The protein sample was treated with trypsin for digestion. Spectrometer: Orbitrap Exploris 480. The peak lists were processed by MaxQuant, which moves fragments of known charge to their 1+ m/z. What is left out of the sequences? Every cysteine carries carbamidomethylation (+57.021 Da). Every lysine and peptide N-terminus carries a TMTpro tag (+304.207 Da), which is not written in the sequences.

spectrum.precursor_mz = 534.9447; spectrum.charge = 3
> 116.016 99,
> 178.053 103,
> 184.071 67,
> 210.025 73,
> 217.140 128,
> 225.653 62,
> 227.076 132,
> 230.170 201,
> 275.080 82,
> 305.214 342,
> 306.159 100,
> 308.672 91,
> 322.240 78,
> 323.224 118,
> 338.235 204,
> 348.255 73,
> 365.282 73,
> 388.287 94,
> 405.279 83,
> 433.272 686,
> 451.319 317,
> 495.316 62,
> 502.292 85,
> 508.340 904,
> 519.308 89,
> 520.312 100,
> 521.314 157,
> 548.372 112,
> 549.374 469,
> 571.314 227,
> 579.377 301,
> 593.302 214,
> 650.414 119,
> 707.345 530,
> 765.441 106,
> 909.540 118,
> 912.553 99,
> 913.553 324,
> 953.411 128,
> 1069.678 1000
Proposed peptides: {"QCNMDAAGK": "99%"}
Theoretical neutral mass: 1601.8151 Da
Mass error: -1.8 ppm
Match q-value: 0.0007
Precursor neutral mass: 1601.812 Da
Assigned peaks:
> 116.016 99 none,
> 178.053 103 none,
> 184.071 67 none,
> 210.025 73 none,
> 217.140 128 none,
> 225.653 62 none,
> 227.076 132 none,
> 230.170 201 none,
> 275.080 82 int CN,
> 305.214 342 whole tag,
> 306.159 100 none,
> 308.672 91 none,
> 322.240 78 none,
> 323.224 118 none,
> 338.235 204 none,
> 348.255 73 none,
> 365.282 73 none,
> 388.287 94 none,
> 405.279 83 a1,
> 433.272 686 b1,
> 451.319 317 y1,
> 495.316 62 none,
> 502.292 85 none,
> 508.340 904 y2,
> 519.308 89 none,
> 520.312 100 none,
> 521.314 157 none,
> 548.372 112 none,
> 549.374 469 none,
> 571.314 227 none,
> 579.377 301 y3,
> 593.302 214 b2,
> 650.414 119 y4,
> 707.345 530 b3,
> 765.441 106 y5,
> 909.540 118 none,
> 912.553 99 none,
> 913.553 324 none,
> 953.411 128 b5,
> 1069.678 1000 none